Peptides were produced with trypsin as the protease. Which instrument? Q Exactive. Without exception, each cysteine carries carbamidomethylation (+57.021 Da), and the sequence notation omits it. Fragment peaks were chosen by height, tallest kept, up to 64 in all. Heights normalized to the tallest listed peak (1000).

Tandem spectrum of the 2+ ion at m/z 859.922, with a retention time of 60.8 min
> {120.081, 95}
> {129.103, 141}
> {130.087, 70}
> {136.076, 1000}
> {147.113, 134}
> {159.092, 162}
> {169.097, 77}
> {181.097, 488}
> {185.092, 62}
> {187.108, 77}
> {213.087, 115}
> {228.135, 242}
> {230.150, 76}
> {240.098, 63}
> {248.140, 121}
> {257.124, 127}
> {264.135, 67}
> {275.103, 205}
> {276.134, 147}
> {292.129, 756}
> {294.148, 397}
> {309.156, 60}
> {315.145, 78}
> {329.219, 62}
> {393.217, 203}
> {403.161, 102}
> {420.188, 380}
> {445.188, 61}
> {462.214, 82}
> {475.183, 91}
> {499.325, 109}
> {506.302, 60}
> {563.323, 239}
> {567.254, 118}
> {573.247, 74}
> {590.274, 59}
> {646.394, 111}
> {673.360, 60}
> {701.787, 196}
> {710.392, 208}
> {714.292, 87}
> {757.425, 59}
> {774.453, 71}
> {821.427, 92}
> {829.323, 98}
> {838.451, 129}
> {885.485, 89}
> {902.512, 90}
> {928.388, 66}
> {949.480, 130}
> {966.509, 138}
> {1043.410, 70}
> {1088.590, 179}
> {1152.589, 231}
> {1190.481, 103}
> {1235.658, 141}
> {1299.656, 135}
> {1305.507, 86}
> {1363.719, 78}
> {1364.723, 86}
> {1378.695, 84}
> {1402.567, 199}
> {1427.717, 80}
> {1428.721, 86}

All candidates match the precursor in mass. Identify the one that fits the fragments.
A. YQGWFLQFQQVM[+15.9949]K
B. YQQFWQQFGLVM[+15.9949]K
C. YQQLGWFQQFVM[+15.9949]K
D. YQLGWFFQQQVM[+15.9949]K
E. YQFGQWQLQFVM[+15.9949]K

Option B, YQQFWQQFGLVM[+15.9949]K. Per candidate, the matched b and y ions number 5 for A, 14 for B, 8 for C, 5 for D and 5 for E.

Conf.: 99%
Explained peaks: 136.076 -> imm(Y); 292.129 -> b2; 294.148 -> y2; 420.188 -> b3; 563.323 -> y5; 1152.589 -> y9; 710.392 -> y6; 275.103 -> b2-NH3; 393.217 -> y3; 1088.590 -> y9-CH4SO; 159.092 -> imm(W); 276.134 -> y2-H2O; 1235.658 -> y10-CH4SO; 129.103 -> y1-H2O; 966.509 -> y8; 1299.656 -> y10; 147.113 -> y1; 949.480 -> y8-NH3; 838.451 -> y7; 257.124 -> internal-QQ; 567.254 -> b4; 646.394 -> y6-CH4SO; 499.325 -> y5-CH4SO; 403.161 -> b3-NH3; 120.081 -> imm(F); 821.427 -> y7-NH3; 902.512 -> y8-CH4SO; 1428.721 -> y11 13C; 1364.723 -> y11-CH4SO 13C; 462.214 -> internal-QFW; 1427.717 -> y11; 315.145 -> internal-WQ; 1363.719 -> y11-CH4SO; 230.150 -> y2-CH4SO; 774.453 -> y7-CH4SO; 130.087 -> y1-NH3; 264.135 -> a2; 329.219 -> y3-CH4SO; 506.302 -> y4; 590.274 -> internal-QQFW